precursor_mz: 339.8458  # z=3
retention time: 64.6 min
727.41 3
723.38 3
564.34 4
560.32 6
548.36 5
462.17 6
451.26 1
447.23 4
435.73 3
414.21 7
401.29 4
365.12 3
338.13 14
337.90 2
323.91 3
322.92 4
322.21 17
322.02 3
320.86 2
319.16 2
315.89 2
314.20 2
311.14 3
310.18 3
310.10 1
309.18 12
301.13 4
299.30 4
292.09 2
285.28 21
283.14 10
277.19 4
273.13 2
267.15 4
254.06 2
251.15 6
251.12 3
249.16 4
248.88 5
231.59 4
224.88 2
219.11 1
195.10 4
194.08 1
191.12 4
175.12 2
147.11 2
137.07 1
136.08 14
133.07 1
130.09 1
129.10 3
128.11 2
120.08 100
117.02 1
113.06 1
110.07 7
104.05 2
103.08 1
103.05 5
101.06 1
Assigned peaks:
| m/z | ion |
|---|---|
| 110.07 | imm H |
| 120.08 | imm F |
| 129.10 | y1-H2O |
| 130.09 | y1-NH3 |
| 136.08 | imm Y |
| 147.11 | y1 |
| 251.15 | internal LH |
| 267.15 | a2 |
| 273.13 | internal HY-CO |
| 283.14 | internal FY-CO |
| 301.13 | internal HY |
| 310.18 | y2 |
| 311.14 | internal FY |
| 414.21 | internal YLH |
| 435.73 | y6++ |
| 447.23 | y3 |
| 560.32 | y4 |
| 723.38 | y5 |
Likeliest peptide: FFYLHYK, 99%
Formula: C54H68N10O10 | Error: +3.5 ppm | Intensity explained: 52% | From protein: Interleukin-17 receptor D (IL17RD, Q8NFM7) | Protein positions: 229-235 | Species: Homo sapiens | Observed mass: 1016.516 Da | Order not shown by the fragments: none

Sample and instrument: organism=Homo sapiens. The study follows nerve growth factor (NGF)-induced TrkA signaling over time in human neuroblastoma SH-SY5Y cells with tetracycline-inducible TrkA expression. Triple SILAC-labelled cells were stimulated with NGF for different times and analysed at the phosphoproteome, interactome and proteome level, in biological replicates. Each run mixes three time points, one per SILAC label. Sample conditions: strain: SH-SY5Y; material: cells; genotype: tetracycline-inducible TrkA expression, induced; treatment: NGF, unstimulated control (SILAC mix); method: Q Exactive, triple SILAC labelling; extract: TrkA interactome pull-down; silac time points: 0, 5, 10 min. Peptides were produced with trypsin as the protease. Fragmented using HCD.